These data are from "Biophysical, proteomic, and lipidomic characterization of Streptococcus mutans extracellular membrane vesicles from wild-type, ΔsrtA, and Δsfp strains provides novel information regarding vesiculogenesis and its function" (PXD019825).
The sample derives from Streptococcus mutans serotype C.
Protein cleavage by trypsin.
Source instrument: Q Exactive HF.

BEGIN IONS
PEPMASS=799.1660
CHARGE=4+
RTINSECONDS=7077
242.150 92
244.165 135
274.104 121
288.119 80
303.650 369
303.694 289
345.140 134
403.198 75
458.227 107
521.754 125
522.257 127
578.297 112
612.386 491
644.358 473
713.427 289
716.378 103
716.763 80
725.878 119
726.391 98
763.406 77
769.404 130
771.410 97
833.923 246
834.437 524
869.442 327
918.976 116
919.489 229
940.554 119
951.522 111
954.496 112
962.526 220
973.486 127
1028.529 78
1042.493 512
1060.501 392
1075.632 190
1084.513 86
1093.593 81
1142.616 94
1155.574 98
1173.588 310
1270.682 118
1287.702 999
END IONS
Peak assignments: y6 = 763.406 | y7 +A = 834.437 | y8 +K = 962.526 | y9 +L = 1075.632 | y11 +PD = 1287.702 | y11++ = 644.358 | y12++ +Y = 725.878 | y13++ +S = 769.404 | y14++ +E = 833.923 | y15++ +A = 869.442 | y16++ +V = 918.976 | y17++ +A = 954.496 | b3 +ASD = 274.104 | b4 +A = 345.140 | b5 +L = 458.227 | b8 +GKQ = 771.410 | b10 +MA = 973.486 | b11 +S = 1060.501 | b12 +I = 1173.588 | y11-NH3 = 1270.682 | b11-H2O = 1042.493 | b11-H2O++ = 521.754 | b12-H2O = 1155.574 | b12-H2O++ = 578.297 | int. ALG = 242.150 | int. AES = 288.119 | int. MASI = 403.198 | b11-H2O++ isotope = 522.257
Best hit: ASDALGKQMASILAVAESYPDLKANQNFLK
ID confidence: 0.99
Modifications: none | Chemical formula: C141H229N37O45S | Calculated mass: 3192.6489 Da | Matched intensity: 70% | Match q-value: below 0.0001 | Protein match: LemA family protein (lemA, Q93D94) | Residues: 89-118 | Species: Streptococcus mutans | Observed mass: 3192.635 Da | Residues whose order the peaks leave open: A1-D3, G6-Q8, M9-A10, P20-D21, N25-K30